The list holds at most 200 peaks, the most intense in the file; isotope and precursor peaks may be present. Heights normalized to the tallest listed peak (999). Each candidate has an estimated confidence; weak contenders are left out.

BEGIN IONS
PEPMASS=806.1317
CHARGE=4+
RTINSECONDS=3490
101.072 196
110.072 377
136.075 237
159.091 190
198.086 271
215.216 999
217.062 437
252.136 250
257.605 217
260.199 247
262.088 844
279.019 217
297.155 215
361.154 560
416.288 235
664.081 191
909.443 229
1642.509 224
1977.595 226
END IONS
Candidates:
* M[+15.9949]NVDTDTQYAFTRPIAGHMFTNYDGVLK	tentative
Identified fragments: immonium Q 101.072, immonium H 110.072, immonium Y 136.075, b2-64 198.086, y2 260.199, b2 262.088, b3-64 297.155, b3 361.154, y4 416.288

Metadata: The specimen is from Mycobacterium tuberculosis. Recorded for this sample: material: cells; medium: Middlebrook 7H9 with OADC; extract: whole-cell lysate, in-gel trypsin digest. Peptides were produced with trypsin as the protease. Analysis was carried out on Q Exactive.